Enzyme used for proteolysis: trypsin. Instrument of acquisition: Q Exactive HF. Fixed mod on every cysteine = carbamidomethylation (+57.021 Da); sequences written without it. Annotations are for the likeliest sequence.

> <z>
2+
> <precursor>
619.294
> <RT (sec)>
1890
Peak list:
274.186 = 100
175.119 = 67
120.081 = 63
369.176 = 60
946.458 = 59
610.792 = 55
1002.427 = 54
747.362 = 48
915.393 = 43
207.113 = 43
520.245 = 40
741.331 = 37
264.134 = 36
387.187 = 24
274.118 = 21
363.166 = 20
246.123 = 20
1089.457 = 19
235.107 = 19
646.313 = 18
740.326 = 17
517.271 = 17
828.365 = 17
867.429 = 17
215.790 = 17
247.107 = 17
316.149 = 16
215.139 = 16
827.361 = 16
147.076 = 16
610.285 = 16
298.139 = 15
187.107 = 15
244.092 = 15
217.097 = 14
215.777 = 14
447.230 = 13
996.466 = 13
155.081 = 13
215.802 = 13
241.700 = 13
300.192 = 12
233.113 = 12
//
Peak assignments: 175.119 (y1) | 274.186 (y2) | 517.271 (y4) | 646.313 (y5) | 747.362 (y6) | 946.458 (y8) | 363.166 (b3) | 274.118 (b2-H2O) | 264.134 (a2) | 610.285 (p-H2O(2+))
Plausible peptides: {"QYAQTEQDVR": "99%"}
PTMs: none
Share of listed intensity explained: 34%
Backbone bonds with an ion: 7 of 9
Precursor neutral mass: 1236.573 Da
Order taken from the database: Q1-Y2, Q7-D8